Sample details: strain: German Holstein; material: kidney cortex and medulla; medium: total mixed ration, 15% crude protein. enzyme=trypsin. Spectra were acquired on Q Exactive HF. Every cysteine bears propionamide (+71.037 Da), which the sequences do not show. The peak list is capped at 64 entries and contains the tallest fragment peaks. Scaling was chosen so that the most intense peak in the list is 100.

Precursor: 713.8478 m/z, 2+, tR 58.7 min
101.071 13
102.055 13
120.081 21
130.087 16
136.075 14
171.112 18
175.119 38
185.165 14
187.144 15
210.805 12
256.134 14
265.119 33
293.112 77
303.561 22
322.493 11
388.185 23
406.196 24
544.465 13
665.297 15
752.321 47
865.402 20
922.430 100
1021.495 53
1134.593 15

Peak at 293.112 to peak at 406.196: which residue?
The interval measures 113.084 and matches leucine or isoleucine (L/I), residue mass 113.084.

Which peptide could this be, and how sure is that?
EYIVGLSMETER (prob. 0.99)

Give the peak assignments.
175.119: y_1 +R, 665.297: y_5, 752.321: y_6 +S, 865.402: y_7 +L, 922.430: y_8 +G, 1021.495: y_9 +V, 1134.593: y_10 +I, 293.112: b_2 +EY, 406.196: b_3 +I, 388.185: b_3-H2O, 102.055: a_1, 265.119: a_2, 171.112: int GL, 136.075: immonium Y

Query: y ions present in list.
y1, y5, y6, y7, y8, y9 and y10.

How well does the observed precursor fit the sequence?
That is an error of 0.0 ppm, since the calculated m/z is 713.8478.

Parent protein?
Coatomer subunit alpha (COPA, Q27954), residues 1059 to 1070.

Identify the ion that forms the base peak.
Ion y_8 is the peak at m/z 922.430: the last 8 residues (GLSMETER), charge 1+.